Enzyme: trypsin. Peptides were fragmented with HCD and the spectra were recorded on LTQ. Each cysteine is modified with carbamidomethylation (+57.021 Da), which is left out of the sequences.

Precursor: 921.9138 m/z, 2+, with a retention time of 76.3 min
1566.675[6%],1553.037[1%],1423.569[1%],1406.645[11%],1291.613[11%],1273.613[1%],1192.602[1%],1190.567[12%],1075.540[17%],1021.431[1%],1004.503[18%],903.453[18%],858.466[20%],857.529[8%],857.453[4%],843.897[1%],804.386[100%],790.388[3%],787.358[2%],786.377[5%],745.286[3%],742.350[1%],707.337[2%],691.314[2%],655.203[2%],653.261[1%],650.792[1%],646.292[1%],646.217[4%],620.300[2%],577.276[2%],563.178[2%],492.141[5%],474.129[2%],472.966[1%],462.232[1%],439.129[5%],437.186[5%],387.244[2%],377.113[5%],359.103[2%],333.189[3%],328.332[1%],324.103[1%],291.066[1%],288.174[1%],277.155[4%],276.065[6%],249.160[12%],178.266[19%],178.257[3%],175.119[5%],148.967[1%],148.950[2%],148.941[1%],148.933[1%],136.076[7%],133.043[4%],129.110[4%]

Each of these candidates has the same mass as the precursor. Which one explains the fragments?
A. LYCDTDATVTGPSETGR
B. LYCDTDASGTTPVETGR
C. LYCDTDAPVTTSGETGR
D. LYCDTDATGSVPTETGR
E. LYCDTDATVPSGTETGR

E. The b and y ion matches total 14 for A, 12 for B, 13 for C, 13 for D and 16 for E.

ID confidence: near certain, 99%
Peak identities: 133.043 immonium C(cam), 136.076 immonium Y, 175.119 y1, 249.160 a2, 276.065 internal-CD, 277.155 b2, 324.103 internal-YC, 333.189 y3, 359.103 internal-CDT-H2O, 377.113 internal-CDT, 437.186 b3, 439.129 internal-YCD, 462.232 y4, 492.141 internal-CDTD, 620.300 y6, 653.261 b5, 707.337 y7, 786.377 y8-H2O, 787.358 y8-NH3, 804.386 y8, 903.453 y9, 1004.503 y10, 1021.431 b9-H2O, 1075.540 y11, 1190.567 y12, 1273.613 y13-H2O, 1291.613 y13, 1406.645 y14, 1566.675 y15